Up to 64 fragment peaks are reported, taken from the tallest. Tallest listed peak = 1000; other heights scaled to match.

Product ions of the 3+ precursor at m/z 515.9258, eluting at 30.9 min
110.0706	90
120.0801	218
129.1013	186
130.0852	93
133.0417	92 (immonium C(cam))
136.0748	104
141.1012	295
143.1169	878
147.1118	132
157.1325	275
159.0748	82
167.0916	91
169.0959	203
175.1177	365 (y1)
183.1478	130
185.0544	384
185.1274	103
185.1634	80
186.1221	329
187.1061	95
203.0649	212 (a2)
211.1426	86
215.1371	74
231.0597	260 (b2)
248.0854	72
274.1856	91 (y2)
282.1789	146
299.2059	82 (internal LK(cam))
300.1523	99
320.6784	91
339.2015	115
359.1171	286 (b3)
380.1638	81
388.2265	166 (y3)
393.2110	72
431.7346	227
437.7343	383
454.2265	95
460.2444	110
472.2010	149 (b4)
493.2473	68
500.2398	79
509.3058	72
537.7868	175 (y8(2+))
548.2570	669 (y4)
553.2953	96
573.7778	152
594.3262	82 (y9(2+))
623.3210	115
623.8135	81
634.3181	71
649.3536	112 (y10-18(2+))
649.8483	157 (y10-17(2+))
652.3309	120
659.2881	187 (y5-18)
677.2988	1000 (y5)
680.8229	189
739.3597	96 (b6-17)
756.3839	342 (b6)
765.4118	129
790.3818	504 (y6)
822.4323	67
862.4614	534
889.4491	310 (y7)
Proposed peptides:
1) DDQLK(cam)VIEC(cam)NVR: 90%
Molecular formula: C63H108N20O23S; Calculated mass: 1544.7617 Da; Precursor mass error: -4.0 ppm; Intensity explained: 43%; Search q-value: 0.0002; Protein match: Multifunctional protein CAD (CAD, P27708); Protein positions: 1207-1218; Organism: Homo sapiens; Order not shown by the fragments: none

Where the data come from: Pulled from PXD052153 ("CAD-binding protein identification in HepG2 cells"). Organism: Homo sapiens. The sample: strain: HepG2; material: cell lysate; genotype: stable expression of FLAG-tagged CAD; treatment: pull-down with bait FLAG-CAD; extract: anti-FLAG M2 affinity purification, on-bead tryptic digest. Protein cleavage by trypsin. Instrument: Q Exactive (fragmentation by HCD).